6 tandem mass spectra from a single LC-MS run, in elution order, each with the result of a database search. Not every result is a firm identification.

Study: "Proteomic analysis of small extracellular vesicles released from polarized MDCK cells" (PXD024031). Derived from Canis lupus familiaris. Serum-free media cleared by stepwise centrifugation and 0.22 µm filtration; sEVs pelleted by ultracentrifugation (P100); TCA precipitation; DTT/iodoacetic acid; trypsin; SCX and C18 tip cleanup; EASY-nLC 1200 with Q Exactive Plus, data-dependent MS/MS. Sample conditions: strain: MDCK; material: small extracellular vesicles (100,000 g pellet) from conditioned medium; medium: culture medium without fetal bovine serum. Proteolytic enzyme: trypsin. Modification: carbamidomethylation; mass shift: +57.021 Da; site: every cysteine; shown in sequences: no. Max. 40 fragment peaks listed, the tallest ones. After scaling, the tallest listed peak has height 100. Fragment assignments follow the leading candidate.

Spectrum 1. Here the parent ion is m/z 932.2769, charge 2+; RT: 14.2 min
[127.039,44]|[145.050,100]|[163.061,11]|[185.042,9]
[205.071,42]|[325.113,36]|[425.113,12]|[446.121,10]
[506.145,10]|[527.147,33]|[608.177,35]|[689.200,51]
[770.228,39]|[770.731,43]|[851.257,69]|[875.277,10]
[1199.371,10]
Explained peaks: nothing assigned
Rank 1: no peptide assigned

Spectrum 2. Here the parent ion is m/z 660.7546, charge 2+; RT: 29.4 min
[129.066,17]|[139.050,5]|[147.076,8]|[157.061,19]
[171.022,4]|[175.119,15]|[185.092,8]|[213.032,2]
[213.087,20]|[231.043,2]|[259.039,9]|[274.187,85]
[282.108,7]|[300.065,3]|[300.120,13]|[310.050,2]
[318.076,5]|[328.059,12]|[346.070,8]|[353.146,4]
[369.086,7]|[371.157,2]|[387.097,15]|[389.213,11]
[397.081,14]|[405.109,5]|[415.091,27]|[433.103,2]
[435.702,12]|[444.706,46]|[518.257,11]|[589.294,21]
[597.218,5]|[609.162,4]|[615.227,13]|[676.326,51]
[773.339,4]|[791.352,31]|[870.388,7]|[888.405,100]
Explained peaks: nothing assigned
Rank 1: unidentified

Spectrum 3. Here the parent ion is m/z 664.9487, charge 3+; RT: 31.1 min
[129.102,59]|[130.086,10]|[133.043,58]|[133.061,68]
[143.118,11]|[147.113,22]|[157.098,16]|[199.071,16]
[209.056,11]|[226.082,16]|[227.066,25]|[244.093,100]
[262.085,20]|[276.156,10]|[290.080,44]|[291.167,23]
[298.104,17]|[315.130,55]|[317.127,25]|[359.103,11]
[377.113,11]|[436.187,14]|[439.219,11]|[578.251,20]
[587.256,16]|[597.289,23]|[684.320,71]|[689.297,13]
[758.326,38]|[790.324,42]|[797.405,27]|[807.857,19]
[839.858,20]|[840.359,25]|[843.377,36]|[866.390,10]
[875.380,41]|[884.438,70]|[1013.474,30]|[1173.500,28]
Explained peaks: nothing assigned
Rank 1: not identified

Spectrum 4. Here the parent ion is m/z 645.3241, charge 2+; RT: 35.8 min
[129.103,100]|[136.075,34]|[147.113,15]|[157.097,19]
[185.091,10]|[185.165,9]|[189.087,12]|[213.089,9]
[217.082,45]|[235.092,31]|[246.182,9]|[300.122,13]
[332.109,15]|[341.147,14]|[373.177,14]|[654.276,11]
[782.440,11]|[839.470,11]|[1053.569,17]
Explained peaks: nothing assigned
Rank 1: no peptide assigned

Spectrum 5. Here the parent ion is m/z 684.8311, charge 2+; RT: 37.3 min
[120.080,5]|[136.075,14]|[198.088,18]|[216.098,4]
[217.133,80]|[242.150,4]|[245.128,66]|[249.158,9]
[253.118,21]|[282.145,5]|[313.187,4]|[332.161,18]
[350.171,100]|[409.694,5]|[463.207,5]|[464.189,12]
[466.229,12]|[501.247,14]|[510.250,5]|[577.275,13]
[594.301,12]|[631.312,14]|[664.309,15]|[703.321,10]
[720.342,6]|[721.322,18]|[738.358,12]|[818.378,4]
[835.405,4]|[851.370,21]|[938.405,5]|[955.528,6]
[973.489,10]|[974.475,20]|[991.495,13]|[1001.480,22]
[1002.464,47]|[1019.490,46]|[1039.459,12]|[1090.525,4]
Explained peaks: nothing assigned
Rank 1: unassigned

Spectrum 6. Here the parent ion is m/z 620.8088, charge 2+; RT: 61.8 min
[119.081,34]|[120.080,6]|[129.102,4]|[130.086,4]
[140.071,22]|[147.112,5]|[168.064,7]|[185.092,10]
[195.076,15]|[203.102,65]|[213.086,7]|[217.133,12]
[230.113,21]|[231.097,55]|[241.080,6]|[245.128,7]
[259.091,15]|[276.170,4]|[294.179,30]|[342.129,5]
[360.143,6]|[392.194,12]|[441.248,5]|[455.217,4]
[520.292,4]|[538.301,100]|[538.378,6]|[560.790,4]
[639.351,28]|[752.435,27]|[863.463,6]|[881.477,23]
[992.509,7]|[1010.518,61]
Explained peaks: nothing assigned
Rank 1: none found